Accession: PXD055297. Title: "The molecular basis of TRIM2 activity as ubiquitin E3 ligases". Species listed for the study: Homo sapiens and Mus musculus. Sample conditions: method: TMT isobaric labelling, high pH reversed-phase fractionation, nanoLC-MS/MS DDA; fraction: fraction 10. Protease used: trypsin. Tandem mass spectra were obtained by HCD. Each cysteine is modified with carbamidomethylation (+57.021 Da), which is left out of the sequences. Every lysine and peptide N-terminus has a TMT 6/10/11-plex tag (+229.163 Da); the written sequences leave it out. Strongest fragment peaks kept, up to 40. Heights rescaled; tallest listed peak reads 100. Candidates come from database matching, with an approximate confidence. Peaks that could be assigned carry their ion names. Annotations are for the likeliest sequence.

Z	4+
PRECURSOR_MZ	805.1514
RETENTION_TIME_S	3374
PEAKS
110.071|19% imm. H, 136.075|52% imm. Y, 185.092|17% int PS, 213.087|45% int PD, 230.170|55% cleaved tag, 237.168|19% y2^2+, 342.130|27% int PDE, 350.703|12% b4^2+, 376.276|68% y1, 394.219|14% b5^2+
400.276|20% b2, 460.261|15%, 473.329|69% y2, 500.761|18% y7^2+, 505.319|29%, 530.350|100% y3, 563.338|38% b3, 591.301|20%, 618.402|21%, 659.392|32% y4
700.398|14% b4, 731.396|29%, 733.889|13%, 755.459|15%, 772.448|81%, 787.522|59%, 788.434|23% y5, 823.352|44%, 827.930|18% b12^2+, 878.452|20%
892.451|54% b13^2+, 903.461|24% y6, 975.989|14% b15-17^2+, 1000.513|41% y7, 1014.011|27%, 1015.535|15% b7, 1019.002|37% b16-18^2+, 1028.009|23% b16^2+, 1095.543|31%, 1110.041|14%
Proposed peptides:
- GLYHSVEWRPAEEPSSYPDEEGPK [high]
Chemical formula: C139[13C]8H215N33[15N]2O46 | Theoretical neutral mass: 3216.5770 Da | Precursor mass error: -0.1 ppm | Backbone bonds with an ion: 15 of 23 | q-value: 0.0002 | Protein: Procollagen galactosyltransferase 1 (Colgalt1, Q8K297) | Location: 105-128 | Protein's organism: Mus musculus | Residues the ladder does not order: G1-L2, V6-E7, W8-E12, P14-S16